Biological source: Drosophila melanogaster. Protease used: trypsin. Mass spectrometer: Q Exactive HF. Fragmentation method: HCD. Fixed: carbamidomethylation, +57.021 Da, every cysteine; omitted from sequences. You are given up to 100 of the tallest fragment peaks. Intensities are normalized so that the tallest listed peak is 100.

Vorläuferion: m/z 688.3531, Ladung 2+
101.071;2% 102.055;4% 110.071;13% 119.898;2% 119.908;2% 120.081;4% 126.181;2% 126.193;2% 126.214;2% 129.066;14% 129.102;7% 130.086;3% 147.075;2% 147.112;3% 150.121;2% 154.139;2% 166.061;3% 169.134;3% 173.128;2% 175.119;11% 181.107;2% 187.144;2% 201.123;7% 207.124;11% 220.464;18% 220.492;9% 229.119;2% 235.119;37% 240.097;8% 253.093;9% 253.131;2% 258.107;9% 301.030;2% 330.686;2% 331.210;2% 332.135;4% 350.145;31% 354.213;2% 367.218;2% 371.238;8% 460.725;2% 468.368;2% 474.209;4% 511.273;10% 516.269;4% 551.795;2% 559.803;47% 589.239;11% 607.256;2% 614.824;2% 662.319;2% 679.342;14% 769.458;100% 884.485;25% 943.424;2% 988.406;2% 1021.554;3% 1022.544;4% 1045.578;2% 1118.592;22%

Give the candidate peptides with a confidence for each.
{"EQPHDPSTLPVR": "near certain, 99%"}

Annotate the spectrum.
y1+ at 175.119; y3+ at 371.238; y7+ at 769.458; y8+ at 884.485; y9+ at 1021.554; y9++ at 511.273; y10+ at 1118.592; y10++ at 559.803; b2+ at 258.107; b5+ at 607.256; y3-NH3+ at 354.213; y11-H2O++ at 614.824; b2-H2O+ at 240.097; b4-H2O+ at 474.209; b5-H2O+ at 589.239; a1+ at 102.055; precursor-H2O++ at 679.342; PH-CO internal at 207.124; PH internal at 235.119; HD internal at 253.093; PHD internal at 350.145; imm. Q at 101.071; imm. H at 110.071

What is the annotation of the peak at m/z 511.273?
That peak, m/z 511.273, is y9++: the last 9 residues (HDPSTLPVR), charge 2+.

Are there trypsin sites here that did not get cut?
Missed cleavages: none.